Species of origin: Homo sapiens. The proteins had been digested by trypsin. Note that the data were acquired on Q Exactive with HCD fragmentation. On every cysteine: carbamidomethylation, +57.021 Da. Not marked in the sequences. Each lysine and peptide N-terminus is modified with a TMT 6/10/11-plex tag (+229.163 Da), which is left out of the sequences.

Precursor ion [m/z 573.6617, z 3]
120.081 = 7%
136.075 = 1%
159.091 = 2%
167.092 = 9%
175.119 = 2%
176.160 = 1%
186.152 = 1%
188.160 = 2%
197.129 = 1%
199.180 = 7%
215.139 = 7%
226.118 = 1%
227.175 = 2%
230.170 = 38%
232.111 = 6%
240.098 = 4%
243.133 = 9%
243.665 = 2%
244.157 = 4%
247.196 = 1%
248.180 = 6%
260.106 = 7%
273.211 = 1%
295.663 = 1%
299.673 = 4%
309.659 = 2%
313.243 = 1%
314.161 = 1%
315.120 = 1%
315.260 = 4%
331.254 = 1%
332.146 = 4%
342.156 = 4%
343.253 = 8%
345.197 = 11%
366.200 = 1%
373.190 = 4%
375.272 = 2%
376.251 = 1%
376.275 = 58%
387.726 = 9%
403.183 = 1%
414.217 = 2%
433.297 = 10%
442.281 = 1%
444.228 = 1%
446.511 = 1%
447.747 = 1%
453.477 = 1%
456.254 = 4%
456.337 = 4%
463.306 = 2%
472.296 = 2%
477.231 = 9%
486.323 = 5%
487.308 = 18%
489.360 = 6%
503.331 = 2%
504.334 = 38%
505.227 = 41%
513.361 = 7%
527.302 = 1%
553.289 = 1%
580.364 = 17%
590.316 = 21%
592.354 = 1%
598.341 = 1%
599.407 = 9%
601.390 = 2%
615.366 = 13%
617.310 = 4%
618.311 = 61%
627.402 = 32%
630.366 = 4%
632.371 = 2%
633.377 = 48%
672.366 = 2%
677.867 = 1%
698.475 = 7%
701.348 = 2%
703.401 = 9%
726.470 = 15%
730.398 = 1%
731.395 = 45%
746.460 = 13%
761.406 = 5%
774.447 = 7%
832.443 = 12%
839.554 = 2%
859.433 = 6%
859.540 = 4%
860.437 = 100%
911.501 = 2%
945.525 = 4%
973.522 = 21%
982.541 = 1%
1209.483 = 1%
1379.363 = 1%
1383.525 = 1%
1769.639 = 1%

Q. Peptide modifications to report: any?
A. No, none.

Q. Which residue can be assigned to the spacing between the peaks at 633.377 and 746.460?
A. The gap equals 113.083 and corresponds to leucine or isoleucine (L/I), which has a residue mass of 113.084.

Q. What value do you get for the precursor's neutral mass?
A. Multiplying (m/z − 1.00728) by 3 gives a neutral mass of 1717.963 Da.

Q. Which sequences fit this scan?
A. DCLLELIEQK
Confidence: 0.99

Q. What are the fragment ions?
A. y(1) 376.275, y(2) 504.334, y(3) 633.377, y(4) 746.460, y(5) 859.540, b(1) 345.197, b(2) 505.227, b(3) 618.311, b(4) 731.395, b(5) 860.437, b(6) 973.522, y(2)-H2O 486.323, y(2)-NH3 487.308, y(2)-NH3 2+ 244.157, y(3)-H2O 615.366, a(2) 477.231, a(3) 590.316, a(4) 703.401, a(5) 832.443, a(6) 945.525, LL-CO internal 199.180, LE-CO internal 215.139, LL internal 227.175, LE internal 243.133, cleaved tag 230.170

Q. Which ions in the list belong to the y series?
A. y1, y2, y3, y4 and y5.

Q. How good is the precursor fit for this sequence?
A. Against the calculated m/z of 573.6636, the error is -3.3 ppm.